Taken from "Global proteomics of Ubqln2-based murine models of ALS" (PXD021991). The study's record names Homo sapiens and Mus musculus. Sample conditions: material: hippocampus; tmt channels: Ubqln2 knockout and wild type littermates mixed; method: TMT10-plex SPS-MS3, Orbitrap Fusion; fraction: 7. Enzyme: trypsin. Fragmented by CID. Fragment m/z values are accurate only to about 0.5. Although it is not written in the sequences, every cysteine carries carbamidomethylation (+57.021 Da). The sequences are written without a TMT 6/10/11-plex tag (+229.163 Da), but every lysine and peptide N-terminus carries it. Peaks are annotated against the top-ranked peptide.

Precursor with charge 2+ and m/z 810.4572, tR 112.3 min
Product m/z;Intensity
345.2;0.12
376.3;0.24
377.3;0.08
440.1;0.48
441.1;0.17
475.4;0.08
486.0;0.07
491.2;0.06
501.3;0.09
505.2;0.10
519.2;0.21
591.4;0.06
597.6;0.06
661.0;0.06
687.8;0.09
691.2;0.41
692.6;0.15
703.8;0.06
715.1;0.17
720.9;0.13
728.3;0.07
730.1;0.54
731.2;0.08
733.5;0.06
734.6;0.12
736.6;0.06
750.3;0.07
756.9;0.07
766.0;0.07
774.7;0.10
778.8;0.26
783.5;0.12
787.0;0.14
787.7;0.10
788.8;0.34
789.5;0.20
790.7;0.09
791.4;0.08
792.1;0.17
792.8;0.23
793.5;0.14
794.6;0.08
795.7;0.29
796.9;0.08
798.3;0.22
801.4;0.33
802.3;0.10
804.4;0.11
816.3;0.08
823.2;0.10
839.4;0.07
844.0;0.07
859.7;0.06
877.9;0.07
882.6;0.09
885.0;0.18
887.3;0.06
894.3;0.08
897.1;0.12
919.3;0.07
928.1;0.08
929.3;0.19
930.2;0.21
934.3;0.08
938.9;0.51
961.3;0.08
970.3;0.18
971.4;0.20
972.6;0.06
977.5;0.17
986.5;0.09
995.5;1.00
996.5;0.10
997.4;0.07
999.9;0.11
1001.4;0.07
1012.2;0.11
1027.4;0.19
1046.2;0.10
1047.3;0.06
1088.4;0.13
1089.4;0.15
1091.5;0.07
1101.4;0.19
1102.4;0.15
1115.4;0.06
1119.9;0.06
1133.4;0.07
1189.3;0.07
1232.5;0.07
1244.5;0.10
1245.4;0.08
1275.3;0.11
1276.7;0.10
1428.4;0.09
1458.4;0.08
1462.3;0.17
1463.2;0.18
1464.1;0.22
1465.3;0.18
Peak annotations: y2 +EK at 505.2 | y3 +W at 691.2 | y4 +I at 804.4 | y7 +PSL at 1101.4 | b3 +DSS at 519.2 | b6 +PSL at 816.3 | b7 +I at 929.3 | b8 +W at 1115.4 | b9 +E at 1244.5 | b6-H2O at 798.3 | a3 at 491.2 | precursor-H2O^2+ at 801.4 | y7 isotope at 1102.4 | b9 isotope at 1245.4
Interpretation: DSSPSLIWEK
Posterior probability: 0.99
Chemical formula: C68[13C]8H120N14[15N]2O22
Precursor mass error: +1.6 ppm
Bonds covered: 5 of 9
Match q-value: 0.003
From protein: Formin-2 (Fmn2, Q9JL04)
Location: 1164-1173
Protein's organism: Mus musculus
Order not fixed by the main ion series: D1-S3, P4-L6